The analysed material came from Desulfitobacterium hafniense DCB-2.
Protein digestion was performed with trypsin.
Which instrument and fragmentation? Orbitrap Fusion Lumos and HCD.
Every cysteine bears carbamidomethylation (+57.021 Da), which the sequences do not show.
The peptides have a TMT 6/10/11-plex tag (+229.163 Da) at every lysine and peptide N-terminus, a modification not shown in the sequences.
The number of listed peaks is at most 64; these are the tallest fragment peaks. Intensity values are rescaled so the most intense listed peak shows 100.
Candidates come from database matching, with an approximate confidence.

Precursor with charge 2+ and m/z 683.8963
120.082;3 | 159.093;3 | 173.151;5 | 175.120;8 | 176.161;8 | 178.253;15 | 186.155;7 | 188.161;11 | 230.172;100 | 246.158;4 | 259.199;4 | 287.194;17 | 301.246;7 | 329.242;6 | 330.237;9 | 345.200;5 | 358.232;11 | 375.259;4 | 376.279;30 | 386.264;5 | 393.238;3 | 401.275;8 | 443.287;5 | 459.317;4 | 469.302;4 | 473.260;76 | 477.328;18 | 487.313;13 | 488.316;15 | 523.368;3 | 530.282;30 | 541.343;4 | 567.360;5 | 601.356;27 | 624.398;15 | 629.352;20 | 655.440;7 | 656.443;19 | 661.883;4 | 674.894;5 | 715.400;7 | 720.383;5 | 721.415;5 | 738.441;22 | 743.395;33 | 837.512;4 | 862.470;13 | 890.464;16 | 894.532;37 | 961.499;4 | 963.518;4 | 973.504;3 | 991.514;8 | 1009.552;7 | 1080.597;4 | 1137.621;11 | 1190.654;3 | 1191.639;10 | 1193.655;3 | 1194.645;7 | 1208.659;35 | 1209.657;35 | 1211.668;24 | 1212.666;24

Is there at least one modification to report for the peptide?
No.

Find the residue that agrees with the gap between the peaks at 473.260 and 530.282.
The two peaks differ by 57.022; this matches glycine (G), residue mass 57.021.

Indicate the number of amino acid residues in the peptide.
Its length is 9 residues.

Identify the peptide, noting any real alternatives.
1. GADGVNFTK 0.99

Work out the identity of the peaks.
230.172 = whole tag; 473.260 = b3; 894.532 = y6; 743.395 = b6; 530.282 = b4; 376.279 = y1; 601.356 = a5; 738.441 = y4; 629.352 = b5; 477.328 = y2; 287.194 = b1; 890.464 = b7; 624.398 = y3; 862.470 = a7; 358.232 = b2; 330.237 = a2; 991.514 = b8; 715.400 = a6; 1009.552 = y7; 721.415 = y4-17; 674.894 = prec-18(2+); 259.199 = a1; 1080.597 = y8; 837.512 = y5; 459.317 = y2-18; 963.518 = a8; 120.082 = immonium F; 973.504 = b8-18

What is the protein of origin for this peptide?
Formate--tetrahydrofolate ligase 1 (fhs1, Q251P8), residues 457 to 465.

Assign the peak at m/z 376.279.
m/z 376.279 is identified as y1, representing the last residue (K), charge 1+.